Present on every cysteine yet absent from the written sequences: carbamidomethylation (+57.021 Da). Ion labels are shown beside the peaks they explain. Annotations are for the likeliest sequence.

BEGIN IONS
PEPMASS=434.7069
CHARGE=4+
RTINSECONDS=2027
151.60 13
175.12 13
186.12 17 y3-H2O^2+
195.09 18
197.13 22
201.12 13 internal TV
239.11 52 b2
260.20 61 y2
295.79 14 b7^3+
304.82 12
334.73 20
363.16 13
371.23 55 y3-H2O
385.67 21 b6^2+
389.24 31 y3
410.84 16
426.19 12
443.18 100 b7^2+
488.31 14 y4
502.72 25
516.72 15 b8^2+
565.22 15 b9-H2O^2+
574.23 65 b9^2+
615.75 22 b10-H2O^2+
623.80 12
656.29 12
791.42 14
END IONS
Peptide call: THQHEHDFDTVELK
Reliability: 99%
Other possibilities: none close
Modified residues: none | Chemical formula: C75H110N22O26 | Share of listed intensity explained: 71% | Cleavages seen: 8 of 13 | Species: Ramazzottius varieornatus

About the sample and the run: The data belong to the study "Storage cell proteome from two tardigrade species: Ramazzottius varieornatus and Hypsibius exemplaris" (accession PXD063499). The study's record names Ramazzottius varieornatus and Hypsibius exemplaris. Storage cells from 100 starved adults per replicate isolated in HBSS, filtered (35 µm), processed with iST kit (lysis, trypsin digestion); nanoLC C18 120 min gradient, Orbitrap Exploris 480 with FAIMS (CV -45/-60), DDA HCD. Sample details: material: storage cells; treatment: starved 48 h. The enzyme used for digestion was trypsin. Acquired on Orbitrap Exploris 480 with HCD.